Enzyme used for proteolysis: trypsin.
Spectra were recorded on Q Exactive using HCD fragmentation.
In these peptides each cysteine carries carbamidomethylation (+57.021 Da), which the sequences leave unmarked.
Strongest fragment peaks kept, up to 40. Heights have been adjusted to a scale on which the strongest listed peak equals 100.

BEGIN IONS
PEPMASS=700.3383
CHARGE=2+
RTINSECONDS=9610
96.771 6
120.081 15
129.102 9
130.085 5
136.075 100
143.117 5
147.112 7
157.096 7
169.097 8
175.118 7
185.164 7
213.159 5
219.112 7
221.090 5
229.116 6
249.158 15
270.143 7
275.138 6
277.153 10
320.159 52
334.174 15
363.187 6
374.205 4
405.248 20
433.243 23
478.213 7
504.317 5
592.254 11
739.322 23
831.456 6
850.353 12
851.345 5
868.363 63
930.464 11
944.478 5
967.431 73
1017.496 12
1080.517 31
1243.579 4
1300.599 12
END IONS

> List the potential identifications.
1) VGYLVEFNDTDK: 99%

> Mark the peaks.
ion	m/z
imm. F	120.081
a(2)	129.102
y(1)-NH3	130.085
imm. Y	136.075
y(1)	147.112
b(2)	157.096
internal LV-CO	185.164
internal LV	213.159
internal GY	221.090
internal VE	229.116
internal YL-CO	249.158
internal YL	277.153
b(3)	320.159
internal GYL	334.174
y(3)	363.187
a(4)	405.248
b(4)	433.243
y(4)	478.213
y(5)	592.254
y(6)	739.322
y(7)-H2O	850.353
y(7)-NH3	851.345
y(7)	868.363
y(8)	967.431
y(9)	1080.517
y(10)	1243.579
y(11)	1300.599

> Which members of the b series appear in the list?
b2, b3 and b4.

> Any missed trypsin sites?
None present.

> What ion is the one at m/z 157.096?
The peak at m/z 157.096 is the ion b(2), which here means the first 2 residues (VG), charge 1+.